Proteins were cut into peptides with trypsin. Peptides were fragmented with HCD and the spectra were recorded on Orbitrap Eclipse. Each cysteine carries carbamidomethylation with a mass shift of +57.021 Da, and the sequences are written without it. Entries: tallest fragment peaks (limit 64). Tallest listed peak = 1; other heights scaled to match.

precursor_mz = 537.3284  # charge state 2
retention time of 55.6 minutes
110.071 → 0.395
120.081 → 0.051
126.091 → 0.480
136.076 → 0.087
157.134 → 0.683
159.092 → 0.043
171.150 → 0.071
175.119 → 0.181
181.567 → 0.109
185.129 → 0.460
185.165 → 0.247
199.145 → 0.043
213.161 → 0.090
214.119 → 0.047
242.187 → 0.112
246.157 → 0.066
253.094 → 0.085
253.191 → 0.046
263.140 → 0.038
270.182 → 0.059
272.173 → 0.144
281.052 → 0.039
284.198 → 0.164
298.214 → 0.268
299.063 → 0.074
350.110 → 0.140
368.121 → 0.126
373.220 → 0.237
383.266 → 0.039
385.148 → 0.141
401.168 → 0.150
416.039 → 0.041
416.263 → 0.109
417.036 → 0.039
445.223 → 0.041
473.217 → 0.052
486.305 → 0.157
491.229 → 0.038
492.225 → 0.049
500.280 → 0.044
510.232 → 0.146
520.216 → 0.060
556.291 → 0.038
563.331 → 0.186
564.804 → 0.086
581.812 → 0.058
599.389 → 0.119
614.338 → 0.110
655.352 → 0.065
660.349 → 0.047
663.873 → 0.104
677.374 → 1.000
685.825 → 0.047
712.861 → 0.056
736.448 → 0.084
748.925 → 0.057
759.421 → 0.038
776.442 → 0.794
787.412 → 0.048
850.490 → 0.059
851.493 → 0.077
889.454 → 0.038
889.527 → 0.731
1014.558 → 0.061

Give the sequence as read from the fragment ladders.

With m/z 537.3284 and charge 2+, the precursor has a neutral mass of 1072.642 Da.

Start at 19.018 (water plus a proton) and follow the y series from the C-terminus:
y1 175.119: +156.101 = R
y2 246.157: +71.038 = A
y(n) 416.263: +170.106 = a gap that may be A + V, or G + L/I (this step gives no order)
y(n) 563.331: +147.068 = F
y(n) 677.374: +114.043 = N
y(n) 776.442: +99.068 = V
y(n) 889.527: +113.085 = L/I
From the last y ion to the whole peptide (MH+): 184.12 = a gap that may be A + L/I (this step gives no order)

Start at 1.007 (a proton) and follow the b series from the N-terminus:
b2 185.129: +184.122 = a gap that may be A + L/I (this step gives no order)
b3 298.214: +113.085 = L/I

Combined: <gap 184.122>LVNF<gap 170.106>AR. These steps give only the mass of each gap. L = Leu or Ile.

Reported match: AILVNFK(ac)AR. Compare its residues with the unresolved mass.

184.122 Da is AI, whose residues add up to 184.121.
170.106 Da is K(ac), whose residues add up to 170.106.
Calculated mass 1072.639 Da; observed 1072.642 Da.

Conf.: 99%
Peak assignments: {"175.12": "y1", "246.16": "y2", "416.26": "y3", "563.33": "y4", "677.37": "y5", "776.44": "y6", "889.53": "y7", "185.13": "b2", "298.21": "b3", "660.35": "y5-NH3", "759.42": "y6-NH3", "157.13": "a2", "185.17": "int(LV-CO)", "213.16": "int(LV)", "214.12": "int(VN)", "120.08": "F immonium", "126.09": "K(ac)-NH3 immonium"}